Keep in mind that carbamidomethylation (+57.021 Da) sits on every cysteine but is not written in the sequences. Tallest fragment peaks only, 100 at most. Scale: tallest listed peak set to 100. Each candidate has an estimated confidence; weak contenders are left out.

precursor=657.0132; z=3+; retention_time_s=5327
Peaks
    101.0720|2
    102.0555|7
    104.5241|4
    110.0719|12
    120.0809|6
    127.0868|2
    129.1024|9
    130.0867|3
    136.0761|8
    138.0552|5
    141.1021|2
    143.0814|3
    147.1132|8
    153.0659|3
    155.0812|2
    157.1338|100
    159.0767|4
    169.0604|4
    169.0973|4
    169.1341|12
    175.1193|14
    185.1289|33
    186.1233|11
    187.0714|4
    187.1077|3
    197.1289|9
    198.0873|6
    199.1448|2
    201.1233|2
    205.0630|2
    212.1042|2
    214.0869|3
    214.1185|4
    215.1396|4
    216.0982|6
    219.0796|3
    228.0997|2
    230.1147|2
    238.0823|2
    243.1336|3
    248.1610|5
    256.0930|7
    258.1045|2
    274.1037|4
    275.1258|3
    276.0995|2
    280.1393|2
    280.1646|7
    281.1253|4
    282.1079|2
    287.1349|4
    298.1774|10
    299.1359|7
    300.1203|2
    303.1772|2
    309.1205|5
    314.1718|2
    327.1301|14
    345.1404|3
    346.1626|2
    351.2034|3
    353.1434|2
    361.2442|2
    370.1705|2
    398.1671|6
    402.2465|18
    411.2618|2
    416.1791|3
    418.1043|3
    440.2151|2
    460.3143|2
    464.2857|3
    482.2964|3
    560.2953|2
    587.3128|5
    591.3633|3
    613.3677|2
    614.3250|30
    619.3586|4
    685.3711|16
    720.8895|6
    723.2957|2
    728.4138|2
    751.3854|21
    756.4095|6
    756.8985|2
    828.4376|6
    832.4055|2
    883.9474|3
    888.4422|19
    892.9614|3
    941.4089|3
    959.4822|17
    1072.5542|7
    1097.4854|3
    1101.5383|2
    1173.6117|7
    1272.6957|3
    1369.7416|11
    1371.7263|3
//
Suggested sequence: AIEGSAAPVTIAHHPDVQR
Confidence: very high
Modifications: none
Calculated mass: 1968.0177 Da
Mass error: +0.0 ppm
Bonds covered: 15 of 18
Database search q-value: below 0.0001
Source protein: Acyl-CoA dehydrogenase N-terminal domain protein (L490_3309, A0ABR4R9K2)
Position in protein: 332-350
Taxon: Bordetella bronchiseptica
Precursor neutral mass: 1968.018 Da
Order not fixed by the main ion series: A1-I2, G4-S5, P15-D16
Assignments: imm. Q 101.0720; imm. E 102.0555; imm. H 110.0719; internal AP-CO 141.1021; internal AA 143.0814; a2 157.1338; internal SA 159.0767; internal EG-H2O 169.0604; internal AP 169.0973; internal PV-CO 169.1341; y1 175.1193; b2 185.1289; internal EG 187.0714; internal PV 197.1289; internal GSA-H2O 198.0873; internal VT 201.1233; internal SAA-H2O 212.1042; internal TI 215.1396; internal GSA 216.0982; internal SAA 230.1147; internal IE 243.1336; internal EGS-H2O 256.0930; internal EGS 274.1037; internal HH 275.1258; internal PVT-H2O 280.1646; internal GSAA 287.1349; internal PVT 298.1774; y2 303.1772; b3 314.1718; internal EGSA 345.1404; internal AHH 346.1626; y3 402.2465; internal PVTI 411.2618; b5-H2O 440.2151; internal PVTIA 482.2964; y10 2+ 587.3128; y5 614.3250; internal PVTIAH 619.3586; y12 2+ 685.3711; y13 2+ 720.8895; y6 751.3854; y14 2+ 756.4095; y16 2+ 828.4376; y17-H2O 2+ 883.9474; y7 888.4422; y17 2+ 892.9614; y8 959.4822; y9 1072.5542; y10 1173.6117; y11 1272.6957; y12 1369.7416

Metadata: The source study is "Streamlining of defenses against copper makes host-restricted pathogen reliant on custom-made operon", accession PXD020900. The sample originates from Bordetella bronchiseptica. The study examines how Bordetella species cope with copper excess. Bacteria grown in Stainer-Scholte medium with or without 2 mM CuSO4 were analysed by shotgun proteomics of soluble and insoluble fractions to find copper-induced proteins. Sample details: material: cells; medium: Stainer-Scholte medium. Proteolytic enzyme: trypsin. Source instrument: Q Exactive.